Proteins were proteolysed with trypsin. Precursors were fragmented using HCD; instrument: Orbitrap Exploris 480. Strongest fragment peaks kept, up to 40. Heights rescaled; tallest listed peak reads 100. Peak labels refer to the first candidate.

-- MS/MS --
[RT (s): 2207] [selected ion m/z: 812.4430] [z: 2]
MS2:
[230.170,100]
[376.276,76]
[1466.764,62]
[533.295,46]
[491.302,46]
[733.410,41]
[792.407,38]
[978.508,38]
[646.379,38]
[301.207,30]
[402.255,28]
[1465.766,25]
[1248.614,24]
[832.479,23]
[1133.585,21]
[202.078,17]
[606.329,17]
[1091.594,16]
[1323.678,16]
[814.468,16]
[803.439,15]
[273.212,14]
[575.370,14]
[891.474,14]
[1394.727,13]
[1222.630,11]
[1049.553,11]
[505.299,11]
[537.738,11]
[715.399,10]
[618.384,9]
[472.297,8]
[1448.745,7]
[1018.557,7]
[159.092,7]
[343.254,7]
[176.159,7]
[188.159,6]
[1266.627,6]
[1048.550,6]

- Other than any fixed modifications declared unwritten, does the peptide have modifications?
  Yes - a TMT 6/10/11-plex tag on the N-terminus and a TMT 6/10/11-plex tag on K10.

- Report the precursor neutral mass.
  1622.871 Da, found by subtracting 1.00728 from the m/z and multiplying the difference by 2.

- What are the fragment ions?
  y1 +K[TMT6plex] 376.276; y2 +D 491.302; y3 +D 606.329; y4 +W 792.407; y5 +V 891.474; y6 +S 978.508; y7 +I 1091.594; y8 +M 1222.630; y9 +T 1323.678; b1 +[TMT6plex]-A 301.207; b2 +T 402.255; b3 +M 533.295; b4 +I 646.379; b5 +S 733.410; b6 +V 832.479; b7 +W 1018.557; b8 +D 1133.585; b9 +D 1248.614; b5-H2O 715.399; b6-H2O 814.468; a1 273.212; a3 505.299; a4 618.384; precursor-H2O 2+ 803.439; Imm-W 159.092; cleaved tag 230.170

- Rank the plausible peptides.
  [TMT6plex]-ATMISVWDDK[TMT6plex] [very strong, 99%]

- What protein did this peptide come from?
  Gliding motility protein GldC (AOB46_04035, A0A0N0IYH9, Chryseobacterium indologenes), residues 37 to 46 (shared; other genes: 1).